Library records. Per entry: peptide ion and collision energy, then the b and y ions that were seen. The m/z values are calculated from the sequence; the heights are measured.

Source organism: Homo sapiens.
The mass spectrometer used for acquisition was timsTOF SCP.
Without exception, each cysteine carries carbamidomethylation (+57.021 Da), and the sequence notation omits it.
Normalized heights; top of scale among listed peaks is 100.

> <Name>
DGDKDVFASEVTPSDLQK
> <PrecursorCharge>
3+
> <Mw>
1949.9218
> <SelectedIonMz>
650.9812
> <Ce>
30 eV
peak_mz   Relative  Annotation
344.187   23        y6++
389.174   21        b7++
424.693   74        b8++
468.209   84        b9++
531.205   32        b5
532.730   51        b10++
630.273   100       b6
632.788   43        b12++
687.367   52        y6
788.415   15        y7
848.378   13        b8
887.483   42        y8
1016.526  21        y9
1064.453  7         b10
1103.558  41        y10
1163.521  5         b11

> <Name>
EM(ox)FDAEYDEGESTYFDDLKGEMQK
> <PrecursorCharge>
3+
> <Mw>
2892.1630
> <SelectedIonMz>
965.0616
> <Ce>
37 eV
peak_mz   Relative  Annotation
277.085   67        b2
424.154   47        b3
532.258   47        y9++
539.181   24        b4
592.276   6         y5
605.792   7         y10++
610.218   60        b5
687.324   58        y11++
720.371   100       y6
739.260   35        b6
845.885   84        y14++
874.396   53        y15++
938.917   13        y16++
948.482   63        y8
996.431   47        y17++
1077.962  50        y18++
1142.484  50        y19++
1178.002  52        y20++
1210.577  33        y10
1309.050  33        y22++

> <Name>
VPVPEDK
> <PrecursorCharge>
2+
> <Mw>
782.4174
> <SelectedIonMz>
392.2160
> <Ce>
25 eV
peak_mz   Relative  Annotation
262.140   22        y2
391.182   17        y3
393.250   24        b4
488.235   100       y4
587.304   12        y5
637.319   11        b6
684.356   18        y6

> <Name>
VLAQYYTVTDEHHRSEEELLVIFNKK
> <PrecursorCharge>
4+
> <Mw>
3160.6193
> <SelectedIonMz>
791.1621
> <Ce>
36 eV
peak_mz   Relative  Annotation
284.197   76        b3
374.739   71        y6++
412.255   87        b4
536.319   84        y4
575.319   41        b5
649.403   35        y5
748.472   58        y6
779.370   79        b13++
802.954   100       y13++
861.556   38        y7
1112.572  71        y18++

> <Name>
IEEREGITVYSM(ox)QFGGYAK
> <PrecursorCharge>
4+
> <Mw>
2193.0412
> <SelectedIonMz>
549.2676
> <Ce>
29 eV
peak_mz   Relative  Annotation
528.278   100       b4
642.325   64        y6
657.320   56        b5
714.342   43        b6
827.426   65        b7
928.473   44        b8

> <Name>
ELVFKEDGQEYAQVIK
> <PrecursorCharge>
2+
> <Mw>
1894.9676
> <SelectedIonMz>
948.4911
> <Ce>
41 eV
peak_mz   Relative  Annotation
243.134   100       b2
342.202   85        b3
359.265   80        y3
487.324   70        y4
489.271   63        b4
558.361   11        y5
617.366   92        b5
721.424   39        y6
746.408   10        b6
850.467   77        y7
861.435   59        b7
978.525   68        y8
1035.547  63        y9
1279.616  67        y11
1407.711  16        y12
1554.780  94        y13

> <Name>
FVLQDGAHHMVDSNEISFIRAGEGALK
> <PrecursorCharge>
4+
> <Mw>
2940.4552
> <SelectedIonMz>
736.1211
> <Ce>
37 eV
peak_mz   Relative  Annotation
331.234   89        y3
360.228   30        b3
401.233   100       y8++
631.367   97        y12++
645.357   32        y7
796.426   76        y15++
840.875   72        b15++
853.939   79        y16++
903.473   71        y17++
914.542   42        y9
968.993   66        y18++

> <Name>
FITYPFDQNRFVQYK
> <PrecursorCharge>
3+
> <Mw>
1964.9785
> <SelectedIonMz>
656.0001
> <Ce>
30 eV
peak_mz   Relative  Annotation
261.160   30        b2
310.176   57        y2
362.207   97        b3
438.235   38        y3
537.303   58        y4
721.365   76        y11++
802.896   100       y12++
853.420   59        y13++
910.444   48        b14++
1441.722  50        y11

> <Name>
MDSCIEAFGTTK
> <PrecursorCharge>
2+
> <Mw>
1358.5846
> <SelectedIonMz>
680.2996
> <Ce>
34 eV
peak_mz   Relative  Annotation
334.107   82        b3
406.230   84        y4
553.298   77        y5
624.335   88        y6
753.378   90        y7
866.462   100       y8
1113.525  18        y10

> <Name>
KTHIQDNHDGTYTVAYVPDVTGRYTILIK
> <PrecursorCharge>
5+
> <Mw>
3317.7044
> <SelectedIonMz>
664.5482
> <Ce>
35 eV
peak_mz   Relative  Annotation
230.150   67        b2
367.209   40        b3
480.293   53        b4
545.257   54        b9++
573.768   57        b10++
582.361   66        y10++
608.352   50        b5
624.292   60        b11++
639.874   56        y11++
688.401   100       y12++
705.823   13        b12++
723.378   28        b6
756.347   53        b13++
805.882   75        b14++
819.467   37        y14++
841.400   68        b15++
854.985   84        y15++
904.519   38        y16++
963.599   38        y8
1375.794  40        y12

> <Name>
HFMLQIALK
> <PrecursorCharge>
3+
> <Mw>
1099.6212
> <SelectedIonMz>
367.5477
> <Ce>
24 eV
peak_mz   Relative  Annotation
260.197   69        y2
285.135   100       b2
331.234   44        y3
416.175   62        b3
482.288   84        y8++
529.259   77        b4
657.318   48        b5